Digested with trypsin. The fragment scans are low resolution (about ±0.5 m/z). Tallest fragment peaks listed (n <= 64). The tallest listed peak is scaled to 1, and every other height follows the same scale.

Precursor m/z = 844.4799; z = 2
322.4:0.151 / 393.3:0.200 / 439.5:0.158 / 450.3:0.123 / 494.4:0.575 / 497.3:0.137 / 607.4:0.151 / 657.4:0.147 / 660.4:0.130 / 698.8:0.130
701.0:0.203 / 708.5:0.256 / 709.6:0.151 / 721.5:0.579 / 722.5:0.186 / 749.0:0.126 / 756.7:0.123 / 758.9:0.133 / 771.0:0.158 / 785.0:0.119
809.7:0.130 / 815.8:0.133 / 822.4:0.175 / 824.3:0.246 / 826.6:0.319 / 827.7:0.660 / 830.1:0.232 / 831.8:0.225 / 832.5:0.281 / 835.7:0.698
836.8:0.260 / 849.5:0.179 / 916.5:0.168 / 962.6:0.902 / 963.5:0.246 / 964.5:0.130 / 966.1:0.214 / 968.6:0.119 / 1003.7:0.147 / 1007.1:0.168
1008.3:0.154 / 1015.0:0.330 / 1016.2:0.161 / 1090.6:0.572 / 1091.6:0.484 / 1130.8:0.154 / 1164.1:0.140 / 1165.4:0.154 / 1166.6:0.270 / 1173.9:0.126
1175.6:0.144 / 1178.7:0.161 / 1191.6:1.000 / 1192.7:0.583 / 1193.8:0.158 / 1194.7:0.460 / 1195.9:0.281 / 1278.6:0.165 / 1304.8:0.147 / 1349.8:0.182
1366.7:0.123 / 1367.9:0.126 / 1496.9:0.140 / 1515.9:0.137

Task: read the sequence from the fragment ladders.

Precursor at m/z 844.4799 and 2+, hence neutral mass 1686.945 Da.

y ladder from the C-terminus, baseline water + proton = 19.018:
y2 322.4: +303.4 = a gap that may be F + R, or M(+15.99) + R (this step gives no order)
y3 393.3: +70.9 = A
y4 494.4: +101.1 = T
y5 607.4: +113.0 = L/I
y6 721.5: +114.1 = N
y7 849.5: +128.0 = K/Q
y8 962.6: +113.1 = L/I
y9 1090.6: +128.0 = K/Q
y10 1191.6: +101.0 = T
y11 1304.8: +113.2 = L/I
MH+ - last y ion: 383.2 = a gap, not read here

The b-ion series, read from the N-terminus, with a start of 1.007 (one proton):
b 497.3: +496.3 = a gap, not read here
b 1194.7: +697.4 = a gap, not read here
b 1366.7: +172.0 = a gap that may be A + T, or D + G (this step gives no order)
Spacing between the final b ion and MH+ minus water: 303.2 = a gap that may be F + R, or M(+15.99) + R (this step gives no order)

Reading, N- to C-terminus: [gap 383.2]LT(K/Q)L(K/Q)NLTA[gap 303.4] (unresolved stretches are given as masses). L stands for leucine or isoleucine, which have the same mass.

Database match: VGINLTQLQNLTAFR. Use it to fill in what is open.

- VGIN: calculated 383.217, observed 383.2
- FR: calculated 303.170, observed 303.4
Calculated mass 1686.942 Da; observed 1686.945 Da.

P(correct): 99%
Peak labels:
- 322.4: y2
- 393.3: y3
- 494.4: y4
- 497.3: b5
- 607.4: y5
- 708.5: b7-H2O
- 709.6: b7-H2O 13C
- 721.5: y6
- 722.5: y6 13C
- 832.5: y7-NH3
- 835.7: p-H2O^2
- 849.5: y7
- 962.6: y8
- 963.5: y8 13C
- 1090.6: y9
- 1091.6: y9 13C
- 1191.6: y10
- 1192.7: y10 13C
- 1194.7: b11
- 1195.9: b11 13C
- 1304.8: y11
- 1349.8: b13-NH3
- 1366.7: b13
- 1367.9: b13 13C
- 1496.9: b14-NH3